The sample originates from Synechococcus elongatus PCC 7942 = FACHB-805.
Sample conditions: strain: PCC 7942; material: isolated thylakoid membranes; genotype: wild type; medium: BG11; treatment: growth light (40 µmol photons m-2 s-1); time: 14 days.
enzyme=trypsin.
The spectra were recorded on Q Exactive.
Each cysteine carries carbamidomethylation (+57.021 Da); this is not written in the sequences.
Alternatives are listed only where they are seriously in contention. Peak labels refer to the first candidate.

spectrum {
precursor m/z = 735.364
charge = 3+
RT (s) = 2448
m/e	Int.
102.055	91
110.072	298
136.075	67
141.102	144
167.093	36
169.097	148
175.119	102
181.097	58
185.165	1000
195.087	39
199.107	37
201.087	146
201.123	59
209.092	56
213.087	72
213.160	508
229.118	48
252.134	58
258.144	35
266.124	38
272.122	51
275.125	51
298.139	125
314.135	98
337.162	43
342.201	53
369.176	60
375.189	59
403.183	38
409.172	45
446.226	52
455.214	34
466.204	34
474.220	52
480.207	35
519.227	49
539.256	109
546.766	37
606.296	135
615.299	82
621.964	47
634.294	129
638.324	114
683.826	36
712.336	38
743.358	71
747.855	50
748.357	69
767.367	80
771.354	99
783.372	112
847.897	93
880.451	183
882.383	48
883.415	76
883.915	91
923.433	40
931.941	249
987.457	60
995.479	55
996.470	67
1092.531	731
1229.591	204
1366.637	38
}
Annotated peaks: {"y1 +R": 175.119, "y4 +SYN": 539.256, "y5 +V": 638.324, "y6 +E": 767.367, "y7 +L": 880.451, "y8 +D": 995.479, "y9 +P": 1092.531, "y9++": 546.766, "y10 +H": 1229.591, "y10++": 615.299, "y11 +H": 1366.637, "y11++": 683.826, "y12++ +G": 712.336, "y13++ +A": 747.855, "y14++ +A": 783.372, "y15++ +E": 847.897, "y16++ +A": 883.415, "y17++ +P": 931.941, "y18++ +E": 996.470, "b2 +LV": 213.160, "b3 +E": 342.201, "y10-H2O++": 606.296, "y17-NH3++": 923.433, "y18-H2O++": 987.457, "a2": 185.165, "internal-PA-CO": 141.102, "internal-GH-CO": 167.093, "internal-PA": 169.097, "internal-GH": 195.087, "internal-AE": 201.087, "internal-VE-CO": 201.123, "internal-PD": 213.087, "internal-VE": 229.118, "internal-AGH": 266.124, "internal-AEA": 272.122, "internal-HH": 275.125, "internal-EPA": 298.139, "internal-AAGH": 337.162, "internal-PAEA": 369.176, "internal-AGHH": 403.183, "internal-PDLE": 455.214, "imm. E": 102.055, "imm. H": 110.072, "imm. Y": 136.075, "y13++ isotope": 748.357, "y16++ isotope": 883.915}
Sequence: LVEPAEAAGHHPDLEVSYNR - near certain, 99%
Monoisotopic mass: 2203.0658 Da
Bonds covered: 16 of 19
Measured neutral mass: 2203.070 Da
Residues the ladder does not order: L1-V2, S17-N19